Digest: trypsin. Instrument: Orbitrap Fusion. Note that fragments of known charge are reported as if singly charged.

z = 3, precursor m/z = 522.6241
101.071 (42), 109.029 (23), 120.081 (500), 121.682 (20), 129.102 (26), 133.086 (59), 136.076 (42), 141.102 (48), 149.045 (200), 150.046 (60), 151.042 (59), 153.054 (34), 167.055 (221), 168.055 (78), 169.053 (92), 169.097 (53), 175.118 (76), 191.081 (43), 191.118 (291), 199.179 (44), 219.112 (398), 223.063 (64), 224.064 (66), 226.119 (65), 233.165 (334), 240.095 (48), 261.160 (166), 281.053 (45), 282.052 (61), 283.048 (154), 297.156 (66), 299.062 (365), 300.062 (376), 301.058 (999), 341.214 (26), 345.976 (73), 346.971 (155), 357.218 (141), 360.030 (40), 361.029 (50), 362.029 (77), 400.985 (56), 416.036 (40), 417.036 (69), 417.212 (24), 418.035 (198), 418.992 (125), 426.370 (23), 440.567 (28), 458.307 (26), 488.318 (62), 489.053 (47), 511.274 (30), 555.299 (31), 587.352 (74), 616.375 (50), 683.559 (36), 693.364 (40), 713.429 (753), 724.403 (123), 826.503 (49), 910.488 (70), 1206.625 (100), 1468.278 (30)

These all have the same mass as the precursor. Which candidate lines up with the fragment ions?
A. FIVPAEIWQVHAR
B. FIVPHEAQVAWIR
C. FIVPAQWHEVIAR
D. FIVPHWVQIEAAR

The answer is FIVPAQWHEVIAR, option C. Matching b and y ions: 4 for A, 5 for B, 8 for C and 4 for D.

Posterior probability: 99%
Fragment annotation: 120.081 -> immonium F; 233.165 -> a2; 261.160 -> b2; 724.403 -> y6; 1206.625 -> y10; 175.118 -> y1; 587.352 -> y5; 910.488 -> y7; 101.071 -> immonium Q; 555.299 -> y9^2+; 511.274 -> y8-17^2+; 458.307 -> y4